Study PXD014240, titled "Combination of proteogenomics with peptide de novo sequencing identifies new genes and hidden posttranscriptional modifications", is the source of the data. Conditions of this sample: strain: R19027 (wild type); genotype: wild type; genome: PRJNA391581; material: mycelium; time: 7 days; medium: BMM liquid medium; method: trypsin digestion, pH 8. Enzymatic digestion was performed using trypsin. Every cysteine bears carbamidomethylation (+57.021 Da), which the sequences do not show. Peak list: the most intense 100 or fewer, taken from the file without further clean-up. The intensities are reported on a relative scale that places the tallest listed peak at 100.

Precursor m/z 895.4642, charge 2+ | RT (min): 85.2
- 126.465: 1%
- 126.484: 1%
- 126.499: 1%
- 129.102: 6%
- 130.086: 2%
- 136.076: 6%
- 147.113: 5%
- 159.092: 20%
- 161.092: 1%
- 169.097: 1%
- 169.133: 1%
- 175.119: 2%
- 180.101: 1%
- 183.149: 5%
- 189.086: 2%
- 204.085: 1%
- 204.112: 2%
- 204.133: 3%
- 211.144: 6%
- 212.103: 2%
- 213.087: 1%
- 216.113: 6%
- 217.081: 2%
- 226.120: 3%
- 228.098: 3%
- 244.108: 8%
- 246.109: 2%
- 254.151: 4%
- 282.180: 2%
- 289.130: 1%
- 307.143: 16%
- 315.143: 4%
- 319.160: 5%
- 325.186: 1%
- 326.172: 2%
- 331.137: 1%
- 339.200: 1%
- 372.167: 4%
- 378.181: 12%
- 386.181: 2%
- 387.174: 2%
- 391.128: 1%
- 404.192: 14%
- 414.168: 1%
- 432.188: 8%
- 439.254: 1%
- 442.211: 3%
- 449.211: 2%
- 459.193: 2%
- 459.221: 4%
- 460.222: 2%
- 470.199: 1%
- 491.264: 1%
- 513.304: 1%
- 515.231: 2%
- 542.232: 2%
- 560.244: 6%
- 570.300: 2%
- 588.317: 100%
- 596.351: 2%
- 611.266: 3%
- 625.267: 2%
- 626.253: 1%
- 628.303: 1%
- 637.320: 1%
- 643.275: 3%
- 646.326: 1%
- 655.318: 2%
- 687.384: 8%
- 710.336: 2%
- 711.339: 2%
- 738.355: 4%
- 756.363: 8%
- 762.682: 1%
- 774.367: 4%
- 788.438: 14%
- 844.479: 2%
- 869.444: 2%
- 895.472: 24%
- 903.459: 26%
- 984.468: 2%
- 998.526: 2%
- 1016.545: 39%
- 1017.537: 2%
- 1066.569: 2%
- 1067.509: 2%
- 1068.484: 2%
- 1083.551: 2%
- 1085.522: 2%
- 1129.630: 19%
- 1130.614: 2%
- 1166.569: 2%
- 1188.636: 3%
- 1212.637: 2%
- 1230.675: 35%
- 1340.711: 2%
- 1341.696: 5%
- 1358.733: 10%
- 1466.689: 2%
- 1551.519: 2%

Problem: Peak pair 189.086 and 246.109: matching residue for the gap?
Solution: The separation is 57.023, consistent with glycine (G) at residue mass 57.021.

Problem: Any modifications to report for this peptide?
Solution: Modifications to report: none.

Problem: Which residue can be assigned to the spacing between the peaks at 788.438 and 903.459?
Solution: Gap: 115.021 | Match: aspartate (D) | Residue mass: 115.027

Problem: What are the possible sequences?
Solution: TSGWQTLLDTVPLACK, probability 99%

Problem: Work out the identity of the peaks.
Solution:
m/z 129.102: y1-H2O
m/z 130.086: y1-NH3
m/z 147.113: y1
m/z 159.092: immonium W
m/z 161.092: a2
m/z 183.149: internal PL-CO
m/z 189.086: b2
m/z 211.144: internal PL
m/z 216.113: internal GW-CO
m/z 217.081: internal DT
m/z 228.098: b3-H2O
m/z 244.108: internal GW
m/z 246.109: b3
m/z 282.180: internal PLA
m/z 289.130: y2-H2O
m/z 307.143: y2
m/z 315.143: internal WQ
m/z 372.167: internal GWQ
m/z 378.181: y3
m/z 404.192: a4
m/z 432.188: b4
m/z 442.211: internal PLAC
m/z 491.264: y4
m/z 542.232: b5-H2O
m/z 560.244: b5
m/z 588.317: y5
m/z 687.384: y6
m/z 756.363: b7-H2O
m/z 788.438: y7
m/z 869.444: b8-H2O
m/z 903.459: y8
m/z 984.468: b9-H2O
m/z 998.526: y9-H2O
m/z 1016.545: y9
m/z 1085.522: b10-H2O
m/z 1129.630: y10
m/z 1230.675: y11
m/z 1340.711: y12-H2O
m/z 1341.696: y12-NH3
m/z 1358.733: y12